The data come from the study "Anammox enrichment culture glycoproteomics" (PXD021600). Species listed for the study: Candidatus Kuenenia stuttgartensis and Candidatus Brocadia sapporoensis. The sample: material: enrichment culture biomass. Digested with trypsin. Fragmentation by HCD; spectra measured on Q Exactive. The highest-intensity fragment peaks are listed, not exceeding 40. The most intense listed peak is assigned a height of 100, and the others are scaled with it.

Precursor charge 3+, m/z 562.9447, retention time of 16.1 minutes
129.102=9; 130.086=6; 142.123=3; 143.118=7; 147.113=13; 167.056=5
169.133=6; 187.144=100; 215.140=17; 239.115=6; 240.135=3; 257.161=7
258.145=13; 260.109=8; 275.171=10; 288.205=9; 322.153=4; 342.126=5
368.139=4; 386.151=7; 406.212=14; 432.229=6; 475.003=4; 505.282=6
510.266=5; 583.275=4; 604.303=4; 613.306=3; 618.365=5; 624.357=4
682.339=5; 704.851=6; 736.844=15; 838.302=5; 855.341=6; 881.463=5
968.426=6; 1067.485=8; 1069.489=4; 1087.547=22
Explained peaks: 129.102 y1-H2O, 130.086 y1-NH3, 147.113 y1, 187.144 a2, 215.140 b2, 239.115 int TH, 257.161 y2-H2O, 258.145 y2-NH3, 260.109 int MQ, 275.171 y2, 368.139 int M[+15.9949]TH-H2O, 386.151 int M[+15.9949]TH, 406.212 y3, 505.282 y4, 583.275 int PDQEL, 618.365 y5, 682.339 int PDQELV, 704.851 y12-CH4SO++, 736.844 y12++, 1087.547 y9
Sequence: TIM[+15.9949]THPDQELVMQK (firm)
Formula: C71H119N19O24S2
Monoisotopic mass: 1685.8117 Da
Precursor mass error: +0.4 ppm
Share of listed intensity explained: 73%
Backbone bonds with an ion: 7 of 13
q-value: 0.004
Protein: Big-1 domain-containing protein (BIY37_00310, A0A1V6M3I7)
Protein positions: 266-279
Taxon: Candidatus Brocadia
Precursor neutral mass: 1685.812 Da
Order not fixed by the main ion series: T1-I2, M3-H5, P6-E9